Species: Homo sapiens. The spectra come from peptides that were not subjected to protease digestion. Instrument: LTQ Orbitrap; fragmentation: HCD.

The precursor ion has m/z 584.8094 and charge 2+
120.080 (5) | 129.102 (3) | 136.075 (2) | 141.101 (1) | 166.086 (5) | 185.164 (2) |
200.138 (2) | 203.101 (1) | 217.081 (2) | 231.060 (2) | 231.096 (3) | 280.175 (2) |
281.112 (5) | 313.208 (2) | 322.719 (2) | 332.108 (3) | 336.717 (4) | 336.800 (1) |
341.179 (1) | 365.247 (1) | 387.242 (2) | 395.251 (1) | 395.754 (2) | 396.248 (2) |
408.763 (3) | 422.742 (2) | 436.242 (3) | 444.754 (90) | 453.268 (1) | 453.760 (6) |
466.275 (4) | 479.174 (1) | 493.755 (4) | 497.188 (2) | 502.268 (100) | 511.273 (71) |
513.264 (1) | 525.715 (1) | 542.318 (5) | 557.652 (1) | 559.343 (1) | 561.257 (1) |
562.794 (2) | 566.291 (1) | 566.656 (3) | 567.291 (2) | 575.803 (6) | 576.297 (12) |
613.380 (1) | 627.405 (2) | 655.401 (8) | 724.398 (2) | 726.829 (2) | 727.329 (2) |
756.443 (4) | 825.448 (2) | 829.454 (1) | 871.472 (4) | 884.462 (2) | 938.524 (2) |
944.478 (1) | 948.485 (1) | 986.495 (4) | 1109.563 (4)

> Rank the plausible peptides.
RRVFITDDF, probability 99%

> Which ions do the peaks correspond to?
120.080 = imm(F); 166.086 = y1; 217.081 = internal-TD; 231.060 = internal-DD; 280.175 = b4++; 281.112 = y2; 313.208 = b2; 332.108 = internal-TDD; 336.717 = b5++; 387.242 = b6++; 395.251 = b3-NH3; 436.242 = b7-NH3++; 444.754 = b7++; 479.174 = y4-H2O; 493.755 = b8-NH3++; 497.188 = y4; 502.268 = b8++; 542.318 = b4-NH3; 559.343 = b4; 575.803 = p-H2O++; 576.297 = p-NH3++; 655.401 = b5-NH3; 756.443 = b6-NH3; 871.472 = b7-NH3; 986.495 = b8-NH3

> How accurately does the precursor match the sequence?
The expected m/z is 584.8091, making the error +0.5 ppm.